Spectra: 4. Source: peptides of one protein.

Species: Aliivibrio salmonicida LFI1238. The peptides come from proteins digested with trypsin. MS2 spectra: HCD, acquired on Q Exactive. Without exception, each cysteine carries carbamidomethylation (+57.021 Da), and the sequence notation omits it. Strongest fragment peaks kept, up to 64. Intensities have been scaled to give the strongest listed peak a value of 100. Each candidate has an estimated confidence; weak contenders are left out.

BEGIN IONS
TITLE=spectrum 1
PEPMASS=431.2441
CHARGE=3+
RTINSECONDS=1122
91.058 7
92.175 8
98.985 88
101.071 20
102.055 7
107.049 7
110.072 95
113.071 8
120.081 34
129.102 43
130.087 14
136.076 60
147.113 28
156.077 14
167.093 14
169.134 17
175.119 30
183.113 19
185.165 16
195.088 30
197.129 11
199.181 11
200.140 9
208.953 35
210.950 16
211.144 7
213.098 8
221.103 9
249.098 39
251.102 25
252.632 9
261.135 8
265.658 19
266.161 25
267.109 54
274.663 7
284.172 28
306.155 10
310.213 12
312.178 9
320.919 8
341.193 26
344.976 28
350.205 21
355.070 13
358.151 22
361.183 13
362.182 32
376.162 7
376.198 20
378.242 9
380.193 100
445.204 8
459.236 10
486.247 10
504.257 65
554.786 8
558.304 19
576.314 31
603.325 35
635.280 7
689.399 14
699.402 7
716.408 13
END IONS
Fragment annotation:
mz,ion
147.113,y1 +K
284.172,y2 +H
341.193,y3 +G
504.257,y4 +Y
252.632,y4(2+)
603.325,y5 +V
716.408,y6 +L
267.109,b2 +EH
380.193,b3 +I
576.314,b5 +PV
689.399,b6 +L
129.102,y1-H2O
130.087,y1-NH3
266.161,y2-H2O
486.247,y4-H2O
249.098,b2-H2O
362.182,b3-H2O
459.236,b4-H2O
558.304,b5-H2O
102.055,a1
167.093,int(GH-CO)
169.134,int(PV-CO)
195.088,int(GH)
197.129,int(PV)
211.144,int(IP)
310.213,int(IPV)
358.151,int(YGH)
110.072,imm H
136.076,imm Y
Candidate: EHIPVLVYGHK
Certainty: 99%
Alternatives: none found

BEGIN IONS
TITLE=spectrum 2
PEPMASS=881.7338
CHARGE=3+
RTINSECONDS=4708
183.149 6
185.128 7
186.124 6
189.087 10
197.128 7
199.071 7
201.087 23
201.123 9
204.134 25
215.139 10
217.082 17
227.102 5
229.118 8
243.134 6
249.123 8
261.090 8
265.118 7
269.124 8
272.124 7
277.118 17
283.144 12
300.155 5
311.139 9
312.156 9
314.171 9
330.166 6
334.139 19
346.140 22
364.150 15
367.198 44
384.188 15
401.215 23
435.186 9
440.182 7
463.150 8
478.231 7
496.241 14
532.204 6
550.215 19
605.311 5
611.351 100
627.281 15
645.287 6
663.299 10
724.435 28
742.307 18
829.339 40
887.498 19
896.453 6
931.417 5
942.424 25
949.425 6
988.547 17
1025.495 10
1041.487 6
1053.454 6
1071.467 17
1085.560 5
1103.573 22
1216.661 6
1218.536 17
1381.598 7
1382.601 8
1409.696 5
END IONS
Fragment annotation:
mz,ion
204.134,y2 +GK
367.198,y3 +Y
496.241,y4 +E
627.281,y5 +M
742.307,y6 +D
829.339,y7 +S
942.424,y8 +I
1071.467,y9 +E
1218.536,y10 +F
1381.598,y11 +Y
217.082,b2 +DT
364.150,b3 +F
435.186,b4 +A
550.215,b5 +D
663.299,b6 +I
949.425,b9 +GQT
186.124,y2-H2O
478.231,y4-H2O
1053.454,y9-H2O
199.071,b2-H2O
346.140,b3-H2O
532.204,b5-H2O
645.287,b6-H2O
931.417,b9-H2O
189.087,a2
185.128,int(LA)
197.128,int(TL-H2O)
201.087,int(AE)
201.123,int(IS)
215.139,int(TL)
229.118,int(DI)
243.134,int(EI)
249.123,int(TF)
261.090,int(ME)
277.118,int(FE)
283.144,int(YF-CO)
300.155,int(ADI)
311.139,int(YF)
312.156,int(EIS-H2O)
314.171,int(LAE)
330.166,int(EIS)
334.139,int(FAD)
440.182,int(EYF)
463.150,int(SDME)
1382.601,y11 isotope
Candidate: DTFADIGQTLAEYFEISDMEYGK
Certainty: 99%
Alternatives: none found
Probably mixed in: QWEDKIIELAEALDTYIPLPER [z=3] - y3 401.215, y5 611.351, y6 724.435, y7 887.498, y8 988.547, y9 1103.573, y10 1216.661

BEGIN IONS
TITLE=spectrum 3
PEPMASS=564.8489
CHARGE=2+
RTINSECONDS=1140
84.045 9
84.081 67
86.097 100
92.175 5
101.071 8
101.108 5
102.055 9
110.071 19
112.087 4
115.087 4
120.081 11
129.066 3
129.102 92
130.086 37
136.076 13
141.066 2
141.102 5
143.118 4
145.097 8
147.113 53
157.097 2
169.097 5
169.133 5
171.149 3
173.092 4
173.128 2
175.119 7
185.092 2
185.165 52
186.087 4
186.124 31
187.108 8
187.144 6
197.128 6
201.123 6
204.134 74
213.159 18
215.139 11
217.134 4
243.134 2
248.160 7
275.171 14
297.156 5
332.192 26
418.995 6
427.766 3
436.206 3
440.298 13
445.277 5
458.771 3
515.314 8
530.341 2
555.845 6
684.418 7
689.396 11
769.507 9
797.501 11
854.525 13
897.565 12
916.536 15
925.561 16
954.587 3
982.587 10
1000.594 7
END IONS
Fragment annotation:
mz,ion
147.113,y1 +K
204.134,y2 +G
275.171,y3 +A
332.192,y4 +G
445.277,y5 +I
689.396,y7 +PF
916.536,y9 +AR
458.771,y9(2+)
515.314,y10(2+) +I
213.159,b2 +VI
440.298,b4 +AR
684.418,b6 +PF
797.501,b7 +I
854.525,b8 +G
427.766,b8(2+)
925.561,b9 +A
982.587,b10 +G
129.102,y1-H2O
130.086,y1-NH3
186.124,y2-H2O
187.108,y2-NH3
185.165,a2
769.507,a7
897.565,a9
954.587,a10
555.845,prec-H2O(2+)
101.071,int(GA-CO)
129.066,int(GA)
186.087,int(GAG)
84.081,imm K-NH3
86.097,imm L/I
101.108,imm K
112.087,imm R-NH3
120.081,imm F
Candidate: VIARPFIGAGK
Certainty: 99%
Alternatives: none found

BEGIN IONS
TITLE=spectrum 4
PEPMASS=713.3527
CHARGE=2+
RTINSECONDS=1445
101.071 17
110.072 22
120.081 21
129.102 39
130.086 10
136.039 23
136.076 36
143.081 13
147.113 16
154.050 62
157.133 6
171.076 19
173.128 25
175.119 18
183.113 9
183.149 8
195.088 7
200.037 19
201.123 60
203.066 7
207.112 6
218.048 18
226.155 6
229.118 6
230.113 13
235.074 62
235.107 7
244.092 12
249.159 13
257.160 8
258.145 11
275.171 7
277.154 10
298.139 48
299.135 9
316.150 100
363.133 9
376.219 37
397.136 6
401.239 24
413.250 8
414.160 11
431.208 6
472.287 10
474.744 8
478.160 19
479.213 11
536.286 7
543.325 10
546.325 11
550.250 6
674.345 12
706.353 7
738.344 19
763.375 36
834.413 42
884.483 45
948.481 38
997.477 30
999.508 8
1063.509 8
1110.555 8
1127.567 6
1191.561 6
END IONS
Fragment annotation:
mz,ion
147.113,y1 +K
275.171,y2 +Q
376.219,y3 +T
546.325,y5 +GI
706.353,y6 +C
763.375,y7 +G
834.413,y8 +A
997.477,y9 +Y
1110.555,y10 +I
201.123,b2 +IS
316.150,b3 +D
129.102,y1-H2O
130.086,y1-NH3
257.160,y2-H2O
258.145,y2-NH3
183.113,b2-H2O
298.139,b3-H2O
173.128,a2
203.066,int(SD)
207.112,int(YA-CO)
229.118,int(DI)
230.113,int(TQ)
235.107,int(YA)
249.159,int(IY-CO)
277.154,int(IY)
479.213,int(SDIY)
101.071,imm Q
136.076,imm Y
Candidate: ISDIYAGCGITQK
Certainty: 99%
Alternatives: none found
Probably mixed in: SM[+15.9949]QDPISDM[+15.9949]LTR [z=2] - y1 175.119, b2 235.074, b3 363.133, b4 478.160, y4 536.286, y6 738.344, y8 948.481, y9 1063.509, y10 1191.561

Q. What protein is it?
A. Phosphopentomutase (deoB, B6ENG5).

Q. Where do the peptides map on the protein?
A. VIARPFIGAGK (210-220), ISDIYAGCGITQK (259-271), EHIPVLVYGHK (361-371), DTFADIGQTLAEYFEISDMEYGK (381-403).

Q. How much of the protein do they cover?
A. 14% coverage, from 58 of 406 residues.